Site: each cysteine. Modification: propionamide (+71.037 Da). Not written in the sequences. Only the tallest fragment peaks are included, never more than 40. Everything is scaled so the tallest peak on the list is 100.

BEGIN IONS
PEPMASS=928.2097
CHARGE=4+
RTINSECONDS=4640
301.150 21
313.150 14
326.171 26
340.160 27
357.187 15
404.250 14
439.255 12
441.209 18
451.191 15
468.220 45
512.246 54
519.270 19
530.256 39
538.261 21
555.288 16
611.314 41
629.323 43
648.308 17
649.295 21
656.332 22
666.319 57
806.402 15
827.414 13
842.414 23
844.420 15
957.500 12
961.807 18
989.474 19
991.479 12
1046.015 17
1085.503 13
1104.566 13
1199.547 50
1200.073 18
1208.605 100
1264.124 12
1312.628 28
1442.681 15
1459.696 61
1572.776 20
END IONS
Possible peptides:
1. SAATQAVPTPNQQPEVLYNQIFINNEWHDAVSK, 90%
Chemical formula: C165H249N45O53 | Matched intensity: 86% | Cleavages seen: 15 of 32 | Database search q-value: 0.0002
Assignments: internal ATQ (301.15), b4-H2O (313.15), internal PEV (326.17), internal PNQ (340.16), y4 (404.25), internal PEVL (439.26), b5-H2O (441.21), internal PNQQ (468.22), b6-H2O (512.25), y5 (519.27), b6 (530.26), internal PTPNQ (538.26), b7-H2O (611.31), b7 (629.32), y11-NH3²⁺ (648.31), y6 (656.33), internal PTPNQQ (666.32), y7 (842.41), y24³⁺ (961.81), y16²⁺ (989.47), y17²⁺ (1046.02), y9 (1085.50), y10 (1199.55), y20-NH3²⁺ (1200.07), y20²⁺ (1208.61), y21-NH3²⁺ (1264.12), y11 (1312.63), y12-NH3 (1442.68), y12 (1459.70), y13 (1572.78)

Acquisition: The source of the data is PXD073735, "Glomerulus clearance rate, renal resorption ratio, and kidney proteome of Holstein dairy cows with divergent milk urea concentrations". This one is from Bos taurus. The sample: strain: German Holstein; material: kidney cortex and medulla; medium: total mixed ration, 15% crude protein. The proteins underwent trypsin digestion. The peptides were measured on Q Exactive HF.